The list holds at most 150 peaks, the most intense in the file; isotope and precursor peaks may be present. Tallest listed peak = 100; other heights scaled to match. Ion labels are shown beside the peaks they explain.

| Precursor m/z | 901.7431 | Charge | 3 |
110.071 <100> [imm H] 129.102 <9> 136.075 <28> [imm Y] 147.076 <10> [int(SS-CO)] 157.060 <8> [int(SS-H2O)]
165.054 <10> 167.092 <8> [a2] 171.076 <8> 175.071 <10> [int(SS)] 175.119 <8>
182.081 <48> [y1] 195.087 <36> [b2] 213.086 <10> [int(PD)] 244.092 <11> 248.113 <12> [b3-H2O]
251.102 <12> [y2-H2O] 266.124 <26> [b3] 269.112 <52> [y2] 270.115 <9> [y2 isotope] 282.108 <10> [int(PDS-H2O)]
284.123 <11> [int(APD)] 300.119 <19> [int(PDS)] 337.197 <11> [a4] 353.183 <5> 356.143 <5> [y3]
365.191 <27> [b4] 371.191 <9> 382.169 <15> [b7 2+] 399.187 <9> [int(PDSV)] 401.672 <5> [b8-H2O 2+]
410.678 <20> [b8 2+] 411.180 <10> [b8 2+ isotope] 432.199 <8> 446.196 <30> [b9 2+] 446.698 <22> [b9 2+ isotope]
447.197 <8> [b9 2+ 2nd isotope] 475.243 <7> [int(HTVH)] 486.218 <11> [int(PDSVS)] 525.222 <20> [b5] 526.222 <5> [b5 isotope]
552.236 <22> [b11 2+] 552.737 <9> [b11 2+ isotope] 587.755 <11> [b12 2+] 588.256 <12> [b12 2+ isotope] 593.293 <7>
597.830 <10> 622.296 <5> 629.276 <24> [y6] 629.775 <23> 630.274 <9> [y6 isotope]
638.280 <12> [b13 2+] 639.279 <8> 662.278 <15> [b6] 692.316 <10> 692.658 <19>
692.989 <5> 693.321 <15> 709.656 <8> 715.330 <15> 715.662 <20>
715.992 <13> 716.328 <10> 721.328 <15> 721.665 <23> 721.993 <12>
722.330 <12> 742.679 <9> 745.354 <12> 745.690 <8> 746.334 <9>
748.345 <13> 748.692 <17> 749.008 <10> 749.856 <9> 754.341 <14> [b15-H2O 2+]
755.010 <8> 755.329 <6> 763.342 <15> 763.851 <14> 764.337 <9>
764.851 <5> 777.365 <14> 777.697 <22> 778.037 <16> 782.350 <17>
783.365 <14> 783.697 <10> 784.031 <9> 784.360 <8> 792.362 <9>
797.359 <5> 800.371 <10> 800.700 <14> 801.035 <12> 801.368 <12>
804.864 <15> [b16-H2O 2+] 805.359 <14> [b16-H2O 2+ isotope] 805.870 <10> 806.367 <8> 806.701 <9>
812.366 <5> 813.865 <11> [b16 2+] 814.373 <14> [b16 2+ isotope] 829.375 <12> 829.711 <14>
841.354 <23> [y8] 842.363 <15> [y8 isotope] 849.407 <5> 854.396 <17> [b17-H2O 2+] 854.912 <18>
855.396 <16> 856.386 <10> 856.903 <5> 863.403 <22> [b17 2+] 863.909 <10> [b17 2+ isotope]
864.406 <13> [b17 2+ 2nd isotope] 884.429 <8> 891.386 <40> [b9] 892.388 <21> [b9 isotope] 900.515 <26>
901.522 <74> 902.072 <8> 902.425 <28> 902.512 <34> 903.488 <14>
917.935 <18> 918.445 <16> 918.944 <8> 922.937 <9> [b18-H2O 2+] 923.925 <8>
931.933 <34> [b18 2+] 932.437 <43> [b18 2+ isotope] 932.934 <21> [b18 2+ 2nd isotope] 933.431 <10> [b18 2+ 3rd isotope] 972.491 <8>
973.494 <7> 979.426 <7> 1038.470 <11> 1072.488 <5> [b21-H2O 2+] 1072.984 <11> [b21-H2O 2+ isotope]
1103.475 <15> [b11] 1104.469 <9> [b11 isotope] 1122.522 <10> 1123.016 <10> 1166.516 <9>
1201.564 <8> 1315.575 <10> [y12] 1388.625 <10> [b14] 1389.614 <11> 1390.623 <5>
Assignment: HGAVC[Carbamidomethyl]HTGAPDATLHTVHPDSVSSSY
Confidence in the match: 0.99
Not ruled out: none close
Mass error: -2.5 ppm; Bonds covered: 19 of 25; Protein: Protein transport protein Sec16A (SEC16A, O15027); Position in protein: 500-525; Protein's organism: Homo sapiens; Stretches of unproven order: H1-G2, P10-D11, H15-T16, P19-D20, S21-S23

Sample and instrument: The specimen is from Homo sapiens. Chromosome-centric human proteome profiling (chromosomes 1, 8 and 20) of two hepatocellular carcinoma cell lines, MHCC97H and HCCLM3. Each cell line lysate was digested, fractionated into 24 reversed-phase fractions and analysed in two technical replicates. Conditions of this sample: run type: fraction series; strain: MHCC97H; material: cells; health: hepatocellular carcinoma; method: Q Exactive, data-dependent LC-MS/MS. Fragmentation was done with HCD.